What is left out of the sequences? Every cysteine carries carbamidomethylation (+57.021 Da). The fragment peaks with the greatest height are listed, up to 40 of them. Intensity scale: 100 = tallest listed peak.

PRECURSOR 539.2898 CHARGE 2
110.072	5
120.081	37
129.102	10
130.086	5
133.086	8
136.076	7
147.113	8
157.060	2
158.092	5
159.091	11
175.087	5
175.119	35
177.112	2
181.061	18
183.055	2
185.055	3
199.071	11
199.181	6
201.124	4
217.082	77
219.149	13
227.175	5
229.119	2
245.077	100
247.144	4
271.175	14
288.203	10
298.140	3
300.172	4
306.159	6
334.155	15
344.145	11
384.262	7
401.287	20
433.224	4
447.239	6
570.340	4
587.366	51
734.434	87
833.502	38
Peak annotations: {"immonium F": 120.081, "y1-17": 158.092, "immonium W": 159.091, "y1": 175.119, "internal-LL-28": 199.181, "internal-EV-28": 201.124, "a2": 217.082, "internal-VF-28": 219.149, "internal-LL": 227.175, "internal-EV": 229.119, "b2": 245.077, "internal-VF": 247.144, "y2-17": 271.175, "y2": 288.203, "internal-WL": 300.172, "internal-FW-28": 306.159, "internal-FW": 334.155, "b3": 344.145, "y3-17": 384.262, "y3": 401.287, "internal-VFW": 433.224, "internal-FWL": 447.239, "y4-17": 570.340, "y4": 587.366, "y5": 734.434, "y6": 833.502}
Peptide call: DEVFWLLR - almost certain, 99%
Modifications: none
Chemical formula: C52H76N12O13
Theoretical neutral mass: 1076.5655 Da
Precursor error: -0.4 ppm
Cleavages seen: 6 of 7
Precursor neutral mass: 1076.565 Da
Stretches of unproven order: D1-E2

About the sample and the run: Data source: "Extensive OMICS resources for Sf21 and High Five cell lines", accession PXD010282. Species listed for the study: Spodoptera frugiperda and Trichoplusia ni. Recorded for this sample: strain: Sf21; material: cells; extract: tryptic peptides, high pH reversed-phase prefractionated; method: MaxQuant Andromeda peak list, HCD FTMS. The sample was digested using trypsin. Charge deconvolution was applied to those fragments whose charge was readable.